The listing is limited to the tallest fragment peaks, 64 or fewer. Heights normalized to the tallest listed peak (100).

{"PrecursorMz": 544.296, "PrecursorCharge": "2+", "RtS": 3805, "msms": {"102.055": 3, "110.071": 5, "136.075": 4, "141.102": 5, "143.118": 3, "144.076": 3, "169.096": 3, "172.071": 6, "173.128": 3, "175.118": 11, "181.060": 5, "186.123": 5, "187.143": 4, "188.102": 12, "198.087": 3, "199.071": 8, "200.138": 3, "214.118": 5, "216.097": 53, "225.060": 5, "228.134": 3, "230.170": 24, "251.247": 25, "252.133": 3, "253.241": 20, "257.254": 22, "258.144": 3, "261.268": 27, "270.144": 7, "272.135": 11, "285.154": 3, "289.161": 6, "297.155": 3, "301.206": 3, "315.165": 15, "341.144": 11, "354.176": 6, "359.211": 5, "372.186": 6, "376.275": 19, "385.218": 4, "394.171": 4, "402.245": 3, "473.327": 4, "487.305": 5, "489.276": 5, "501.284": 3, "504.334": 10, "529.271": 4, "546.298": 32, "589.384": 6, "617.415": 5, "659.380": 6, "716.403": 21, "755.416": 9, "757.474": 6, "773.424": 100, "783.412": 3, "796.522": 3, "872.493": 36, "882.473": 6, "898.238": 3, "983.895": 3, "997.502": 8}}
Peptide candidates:
1. TNVGGIGSIGGR: almost certain, 99%
Modifications: none
Explained intensity: 57%
Observed mass: 1086.577 Da
Ion assignments:
773.424,y9
216.097,b2
872.493,y10
546.298,y6
716.403,y8
315.165,b3
188.102,a2
175.118,y1
272.135,y3-NH3
755.416,y9-H2O
199.071,b2-NH3
289.161,y3
372.186,b4
659.380,y7
354.176,b4-H2O
214.118,NV internal
489.276,y5
186.123,NV-CO internal
529.271,y6-NH3
385.218,y4-NH3
198.087,b2-H2O
297.155,b3-H2O
228.134,GGI internal
402.245,y4
285.154,GGIG internal
258.144,IGS internal

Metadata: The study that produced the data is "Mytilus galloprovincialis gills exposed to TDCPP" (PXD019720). The biological source of the sample is Mytilus galloprovincialis. Conditions of this sample: run type: fraction series; material: gills; mixed conditions: control, solvent control (acetone) and TDCPP 10 µg/L at 7 and 28 days; extract: high pH reversed-phase peptide fraction; fraction: fraction 2. The protease used was trypsin. MS instrument: LTQ Orbitrap Elite.